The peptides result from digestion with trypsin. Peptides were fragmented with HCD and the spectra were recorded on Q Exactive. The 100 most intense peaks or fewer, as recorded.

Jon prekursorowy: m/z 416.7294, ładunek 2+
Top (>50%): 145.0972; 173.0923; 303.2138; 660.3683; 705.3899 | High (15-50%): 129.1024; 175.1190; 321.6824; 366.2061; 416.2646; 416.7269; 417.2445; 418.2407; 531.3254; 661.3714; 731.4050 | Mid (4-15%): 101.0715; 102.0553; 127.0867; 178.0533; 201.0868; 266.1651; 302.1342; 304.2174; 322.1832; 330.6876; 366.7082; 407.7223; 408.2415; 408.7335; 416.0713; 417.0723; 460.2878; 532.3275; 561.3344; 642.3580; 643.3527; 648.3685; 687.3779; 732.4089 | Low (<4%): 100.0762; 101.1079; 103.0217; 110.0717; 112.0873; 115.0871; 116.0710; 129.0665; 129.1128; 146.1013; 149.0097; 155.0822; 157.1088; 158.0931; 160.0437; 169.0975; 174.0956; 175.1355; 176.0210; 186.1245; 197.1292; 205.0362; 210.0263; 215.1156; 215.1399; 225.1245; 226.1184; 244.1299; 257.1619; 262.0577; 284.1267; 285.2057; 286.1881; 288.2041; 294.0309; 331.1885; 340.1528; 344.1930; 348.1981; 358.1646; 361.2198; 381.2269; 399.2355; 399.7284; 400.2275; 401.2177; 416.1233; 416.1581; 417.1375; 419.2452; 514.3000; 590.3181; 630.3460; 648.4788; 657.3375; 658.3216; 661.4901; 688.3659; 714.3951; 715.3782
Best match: TAEDLRK
Reliability: 25%
Lower-ranked matches: TAEDIRK (prob. 25%); TAELDRK (prob. 20%); none of these (prob. 30%)
Interpreted peaks under the best match: immonium K (101.11); immonium E (102.06); immonium R-17 (112.09); y1-18 (129.10); immonium R (129.11); a2 (145.10); a2+i (146.10); b2-18 (155.08); b2 (173.09); b2+i (174.10); int(AE) (201.09); y4-18^2 (257.16); y4^2 (266.17); b3-18 (284.13); y2-18 (285.21); y2-17 (286.19); b3 (302.13); y2 (303.21); y2+i (304.22); y5-18^2 (321.68); y5-18^2+i (322.18); y5^2 (330.69); y5^2+i (331.19); y6^2 (366.21); y6^2+i (366.71); precursor-18^2 (407.72); precursor^2 (416.73); y4-17 (514.30); y4 (531.33); y4+i (532.33); y5-18 (642.36); y5 (660.37); y5+i (661.37); y6 (731.41); y6+i (732.41)